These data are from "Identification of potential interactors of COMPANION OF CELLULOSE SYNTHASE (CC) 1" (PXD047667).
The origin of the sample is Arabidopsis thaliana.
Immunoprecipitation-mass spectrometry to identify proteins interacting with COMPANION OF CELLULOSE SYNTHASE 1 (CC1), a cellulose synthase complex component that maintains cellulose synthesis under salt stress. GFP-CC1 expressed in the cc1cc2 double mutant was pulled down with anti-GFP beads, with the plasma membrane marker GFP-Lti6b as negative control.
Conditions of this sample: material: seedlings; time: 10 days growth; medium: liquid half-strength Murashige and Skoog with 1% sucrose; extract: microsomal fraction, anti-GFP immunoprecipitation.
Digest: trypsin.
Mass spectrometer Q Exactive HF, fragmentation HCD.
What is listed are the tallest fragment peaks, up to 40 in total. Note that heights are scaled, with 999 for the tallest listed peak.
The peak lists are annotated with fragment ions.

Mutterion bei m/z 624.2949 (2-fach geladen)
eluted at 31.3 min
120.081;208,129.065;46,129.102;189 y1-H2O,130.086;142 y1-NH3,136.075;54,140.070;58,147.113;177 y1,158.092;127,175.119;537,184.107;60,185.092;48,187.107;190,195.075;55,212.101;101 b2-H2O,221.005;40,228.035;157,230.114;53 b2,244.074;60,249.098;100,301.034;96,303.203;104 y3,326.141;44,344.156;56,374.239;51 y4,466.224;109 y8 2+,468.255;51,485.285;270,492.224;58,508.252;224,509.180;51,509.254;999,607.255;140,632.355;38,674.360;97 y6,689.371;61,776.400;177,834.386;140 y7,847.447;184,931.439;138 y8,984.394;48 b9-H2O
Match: QTSPC[Carbamidomethyl]NWAGVK
Certainty: 99%
Modified residues: carbamidomethylation on C5; Error: -1.0 ppm; Neutral mass: 1246.575 Da